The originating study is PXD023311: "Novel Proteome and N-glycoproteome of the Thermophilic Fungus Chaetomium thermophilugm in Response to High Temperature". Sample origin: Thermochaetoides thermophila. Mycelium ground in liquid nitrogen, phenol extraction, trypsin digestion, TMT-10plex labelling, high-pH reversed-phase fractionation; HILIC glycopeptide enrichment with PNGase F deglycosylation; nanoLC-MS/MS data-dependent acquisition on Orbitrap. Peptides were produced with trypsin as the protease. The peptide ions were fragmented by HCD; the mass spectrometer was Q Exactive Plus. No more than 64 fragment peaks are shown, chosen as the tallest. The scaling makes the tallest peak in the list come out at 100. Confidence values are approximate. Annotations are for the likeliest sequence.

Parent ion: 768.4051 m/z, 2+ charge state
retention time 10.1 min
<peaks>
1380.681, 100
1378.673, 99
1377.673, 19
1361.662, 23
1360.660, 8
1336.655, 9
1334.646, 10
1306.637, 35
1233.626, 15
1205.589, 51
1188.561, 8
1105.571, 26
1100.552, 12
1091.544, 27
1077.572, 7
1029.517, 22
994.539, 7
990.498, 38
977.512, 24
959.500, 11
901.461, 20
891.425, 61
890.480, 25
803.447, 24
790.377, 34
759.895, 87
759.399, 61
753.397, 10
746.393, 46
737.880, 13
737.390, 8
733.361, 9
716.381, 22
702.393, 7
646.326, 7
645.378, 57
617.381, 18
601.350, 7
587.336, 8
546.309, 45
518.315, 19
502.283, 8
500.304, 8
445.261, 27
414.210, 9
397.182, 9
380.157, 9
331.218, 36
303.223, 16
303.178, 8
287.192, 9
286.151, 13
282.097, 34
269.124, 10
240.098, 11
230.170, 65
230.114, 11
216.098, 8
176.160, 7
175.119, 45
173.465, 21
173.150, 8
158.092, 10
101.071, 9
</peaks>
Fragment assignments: 175.119 y1; 303.178 y2; 646.326 y5; 733.361 y6; 790.377 y7; 891.425 y8; 990.498 y9; 1091.544 y10; 1205.589 y11; 331.218 b1; 445.261 b2; 546.309 b3; 645.378 b4; 803.447 b6; 890.480 b7; 977.512 b8; 1105.571 b9; 1233.626 b10; 158.092 y1-NH3; 286.151 y2-NH3; 414.210 y3-NH3; 1188.561 y11-NH3; 959.500 b8-H2O; 303.223 a1; 518.315 a3; 617.381 a4; 1077.572 a9; 759.399 parent-H2O++; 759.895 parent-NH3++; 216.098 int. NT; 101.071 immonium Q; 230.170 tag ion
Possible identities: {"(+229.16)-TNTVTGSSQQQR": 0.99}
Modifications: a TMT 6/10/11-plex tag on the N-terminus; Molecular formula: C58[13C]4H107N20[15N]O24; Theoretical neutral mass: 1534.7902 Da; Intensity explained: 59%; Bonds covered: 11 of 11; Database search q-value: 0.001; From protein: Uncharacterized protein (CTHT_0052600, G0SDQ3); Location: 311-322; Taxon: Chaetomium thermophilum; Neutral mass: 1534.796 Da; Residues whose order the peaks leave open: none